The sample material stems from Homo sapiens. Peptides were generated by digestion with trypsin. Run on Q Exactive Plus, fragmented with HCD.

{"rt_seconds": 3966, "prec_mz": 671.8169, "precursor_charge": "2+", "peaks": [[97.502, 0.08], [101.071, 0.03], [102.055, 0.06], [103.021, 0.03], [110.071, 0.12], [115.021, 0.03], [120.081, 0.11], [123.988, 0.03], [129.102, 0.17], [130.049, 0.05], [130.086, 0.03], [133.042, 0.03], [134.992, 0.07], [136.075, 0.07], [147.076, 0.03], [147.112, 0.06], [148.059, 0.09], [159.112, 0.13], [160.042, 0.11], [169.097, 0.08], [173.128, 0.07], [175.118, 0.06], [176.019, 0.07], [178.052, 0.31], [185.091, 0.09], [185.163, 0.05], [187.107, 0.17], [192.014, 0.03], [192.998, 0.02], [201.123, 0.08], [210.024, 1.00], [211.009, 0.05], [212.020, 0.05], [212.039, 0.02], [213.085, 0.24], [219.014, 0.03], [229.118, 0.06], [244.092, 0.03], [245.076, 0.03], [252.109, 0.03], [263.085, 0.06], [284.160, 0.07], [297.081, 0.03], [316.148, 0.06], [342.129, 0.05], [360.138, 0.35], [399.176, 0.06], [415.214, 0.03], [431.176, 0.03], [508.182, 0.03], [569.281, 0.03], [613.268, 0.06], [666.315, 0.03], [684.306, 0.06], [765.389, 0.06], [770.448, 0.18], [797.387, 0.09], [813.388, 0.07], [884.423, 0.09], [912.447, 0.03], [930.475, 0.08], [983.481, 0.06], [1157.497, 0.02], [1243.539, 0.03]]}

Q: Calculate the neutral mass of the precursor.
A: 1341.619 Da, which is the difference m/z − 1.00728 multiplied by 2.

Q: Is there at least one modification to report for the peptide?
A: No, none.

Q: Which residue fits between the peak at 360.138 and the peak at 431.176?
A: The spacing comes out at 71.038. That corresponds to alanine (A), residue mass 71.037.

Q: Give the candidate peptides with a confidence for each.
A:
- VSLDVNHFAPDE 99%

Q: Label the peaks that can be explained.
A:
148.059	y1 +E
263.085	y2 +D
360.138	y3 +P
431.176	y4 +A
1243.539	y11
187.107	b2 +VS
415.214	b4 +LD
765.389	b7 +VNH
912.447	b8 +F
983.481	b9 +A
130.049	y1-H2O
245.076	y2-H2O
342.129	y3-H2O
613.268	y11-H2O 2+
169.097	b2-H2O
159.112	a2
316.148	internal SLD
399.176	internal NHF
102.055	E immonium
110.071	H immonium
120.081	F immonium